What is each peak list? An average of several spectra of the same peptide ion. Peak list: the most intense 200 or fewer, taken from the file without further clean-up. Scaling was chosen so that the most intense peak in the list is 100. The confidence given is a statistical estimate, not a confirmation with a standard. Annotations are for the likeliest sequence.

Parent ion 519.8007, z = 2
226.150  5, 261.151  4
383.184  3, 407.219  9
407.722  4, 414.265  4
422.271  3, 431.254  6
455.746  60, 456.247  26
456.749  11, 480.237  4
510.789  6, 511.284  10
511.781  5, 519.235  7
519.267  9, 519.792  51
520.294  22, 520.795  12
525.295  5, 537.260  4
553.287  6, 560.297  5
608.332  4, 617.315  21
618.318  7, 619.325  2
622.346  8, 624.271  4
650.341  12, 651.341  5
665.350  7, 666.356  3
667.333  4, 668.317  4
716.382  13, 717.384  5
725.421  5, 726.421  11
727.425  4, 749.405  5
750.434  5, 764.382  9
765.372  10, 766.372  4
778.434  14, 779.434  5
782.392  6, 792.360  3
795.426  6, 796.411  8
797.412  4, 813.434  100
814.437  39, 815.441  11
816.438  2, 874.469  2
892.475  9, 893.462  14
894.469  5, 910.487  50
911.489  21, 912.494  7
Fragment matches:
* 261.151 = y2
* 431.254 = y4
* 560.297 = y5
* 617.315 = y6
* 716.382 = y7
* 813.434 = y8
* 407.219 = y8^2+
* 910.487 = y9
* 455.746 = y9^2+
* 226.150 = b2
* 422.271 = b4
* 608.332 = b6
* 665.350 = b7
* 778.434 = b8
* 892.475 = b9
* 795.426 = y8-H2O
* 796.411 = y8-NH3
* 893.462 = y9-NH3
* 874.469 = b9-H2O
* 750.434 = a8
* 510.789 = p-H2O^2+
* 511.284 = p-NH3^2+
* 519.792 = p^2+
* 383.184 = int(PVGE)
* 480.237 = int(PPVGE)
* 537.260 = int(PPVGEG)
* 553.287 = int(PVGEGL)
* 407.722 = y8^2+ isotope
* 456.247 = y9^2+ isotope
* 456.749 = y9^2+ 2nd isotope
* 511.781 = p-NH3^2+ isotope
* 520.294 = p^2+ isotope
* 520.795 = p^2+ 2nd isotope
* 618.318 = y6 isotope
* 619.325 = y6 2nd isotope
* 666.356 = b7 isotope
* 717.384 = y7 isotope
* 779.434 = b8 isotope
* 797.412 = y8-NH3 isotope
* 814.437 = y8 isotope
* 815.441 = y8 2nd isotope
* 816.438 = y8 3rd isotope
* 894.469 = y9-NH3 isotope
* 911.489 = y9 isotope
* 912.494 = y9 2nd isotope
Likeliest peptide: KPPVGEGLNK (confidence 99%)
Monoisotopic mass: 1037.5869 Da; Intensity explained: 84%; Cleavages seen: 9 of 9; Order taken from the database: none

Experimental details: The material is from Zea mays. The peptide ions were fragmented by CID.